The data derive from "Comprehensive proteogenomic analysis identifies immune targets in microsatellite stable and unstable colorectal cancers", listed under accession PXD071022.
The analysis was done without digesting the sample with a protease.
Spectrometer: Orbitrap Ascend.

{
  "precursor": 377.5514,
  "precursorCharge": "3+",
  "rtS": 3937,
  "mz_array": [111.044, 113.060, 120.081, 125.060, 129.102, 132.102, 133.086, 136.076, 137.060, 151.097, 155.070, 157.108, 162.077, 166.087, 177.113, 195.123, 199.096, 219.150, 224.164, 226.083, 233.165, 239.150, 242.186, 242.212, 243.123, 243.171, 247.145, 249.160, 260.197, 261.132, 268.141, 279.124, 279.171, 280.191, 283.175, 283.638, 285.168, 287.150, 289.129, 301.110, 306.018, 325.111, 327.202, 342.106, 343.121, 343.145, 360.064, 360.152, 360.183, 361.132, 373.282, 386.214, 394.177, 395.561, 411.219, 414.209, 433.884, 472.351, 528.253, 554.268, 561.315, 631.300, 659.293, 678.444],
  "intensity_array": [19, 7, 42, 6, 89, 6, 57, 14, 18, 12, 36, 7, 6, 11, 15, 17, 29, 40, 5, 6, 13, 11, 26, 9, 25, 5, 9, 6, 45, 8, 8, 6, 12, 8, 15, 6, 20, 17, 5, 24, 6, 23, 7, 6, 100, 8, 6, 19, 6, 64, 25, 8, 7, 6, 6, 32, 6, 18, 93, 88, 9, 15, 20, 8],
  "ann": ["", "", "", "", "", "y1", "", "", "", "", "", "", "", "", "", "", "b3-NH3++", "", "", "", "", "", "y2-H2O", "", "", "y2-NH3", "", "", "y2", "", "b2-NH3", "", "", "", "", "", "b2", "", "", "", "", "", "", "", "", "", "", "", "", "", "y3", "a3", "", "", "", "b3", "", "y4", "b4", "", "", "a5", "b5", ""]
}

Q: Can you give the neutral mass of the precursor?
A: (m/z − 1.00728) × 3 = 1129.632 Da.

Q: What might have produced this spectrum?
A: {"RQENMVLKL": "99%"}

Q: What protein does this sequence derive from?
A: Sterol regulatory element-binding protein 2 (SREBF2, Q12772), residues 388 to 396.

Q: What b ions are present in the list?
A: b2, b3, b4 and b5.

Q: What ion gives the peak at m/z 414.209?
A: What appears at m/z 414.209 is b3, namely the first 3 residues (RQE), charge 1+.